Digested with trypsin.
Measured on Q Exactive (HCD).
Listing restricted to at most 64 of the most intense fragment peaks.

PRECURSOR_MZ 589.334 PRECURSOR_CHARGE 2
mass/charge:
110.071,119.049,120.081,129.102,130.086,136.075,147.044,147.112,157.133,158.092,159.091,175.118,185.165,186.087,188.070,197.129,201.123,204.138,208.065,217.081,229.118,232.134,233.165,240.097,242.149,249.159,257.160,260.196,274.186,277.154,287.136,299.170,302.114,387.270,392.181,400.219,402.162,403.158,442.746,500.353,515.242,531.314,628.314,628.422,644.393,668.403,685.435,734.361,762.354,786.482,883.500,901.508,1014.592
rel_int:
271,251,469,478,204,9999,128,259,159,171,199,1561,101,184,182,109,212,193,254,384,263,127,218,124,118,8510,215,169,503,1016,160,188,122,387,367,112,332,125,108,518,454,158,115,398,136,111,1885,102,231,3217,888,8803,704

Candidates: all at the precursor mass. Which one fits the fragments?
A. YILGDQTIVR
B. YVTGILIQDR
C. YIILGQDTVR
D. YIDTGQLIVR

Candidate D.

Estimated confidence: confident, 99%
Peaks accounted for:
175.118: y1
274.186: y2
387.270: y3
500.353: y4
685.435: y6
786.482: y7
901.508: y8
1014.592: y9
277.154: b2
392.181: b3
158.092: y1-NH3
257.160: y2-NH3
668.403: y6-NH3
883.500: y8-H2O
442.746: y8-NH3(2+)
249.159: a2
186.087: int GQ
201.123: int ID-CO
217.081: int DT
229.118: int ID
242.149: int QL
287.136: int TGQ
299.170: int GQL
400.219: int TGQL
402.162: int DTGQ
136.075: Imm-Y